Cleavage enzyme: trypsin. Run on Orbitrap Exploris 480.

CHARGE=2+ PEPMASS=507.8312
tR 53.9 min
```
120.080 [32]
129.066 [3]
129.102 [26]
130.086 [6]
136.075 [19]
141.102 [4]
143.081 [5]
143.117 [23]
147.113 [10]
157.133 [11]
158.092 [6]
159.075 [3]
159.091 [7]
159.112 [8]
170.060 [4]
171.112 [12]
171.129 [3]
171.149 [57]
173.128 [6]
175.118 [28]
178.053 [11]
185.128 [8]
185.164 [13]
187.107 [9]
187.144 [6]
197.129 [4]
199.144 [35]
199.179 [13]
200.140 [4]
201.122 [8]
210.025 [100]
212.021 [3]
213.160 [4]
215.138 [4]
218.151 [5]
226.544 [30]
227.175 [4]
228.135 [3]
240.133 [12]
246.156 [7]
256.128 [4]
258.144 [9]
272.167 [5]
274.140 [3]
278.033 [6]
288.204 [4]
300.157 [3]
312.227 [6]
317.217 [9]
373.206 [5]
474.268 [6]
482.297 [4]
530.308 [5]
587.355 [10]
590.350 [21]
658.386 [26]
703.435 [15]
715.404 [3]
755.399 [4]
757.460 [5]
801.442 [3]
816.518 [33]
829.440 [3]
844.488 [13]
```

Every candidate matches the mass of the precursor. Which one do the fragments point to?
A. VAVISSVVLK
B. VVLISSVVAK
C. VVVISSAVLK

Selected: B, VVLISSVVAK. The matched b and y ions number 2 for A, 8 for B and 3 for C.

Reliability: confident
Explained peaks:
ion	m/z
a2+	171.149
b2+	199.144
y8+	816.518
y1-H2O+	129.102
y6+	590.350
y7+	703.435
y1+	147.113
y3+	317.217
y2-NH3+	201.122
b3+	312.227
y1-NH3+	130.086
internal-SSVV	373.206
y2+	218.151
y2-H2O+	200.140
internal-SSV-H2O	256.128
internal-SSV	274.140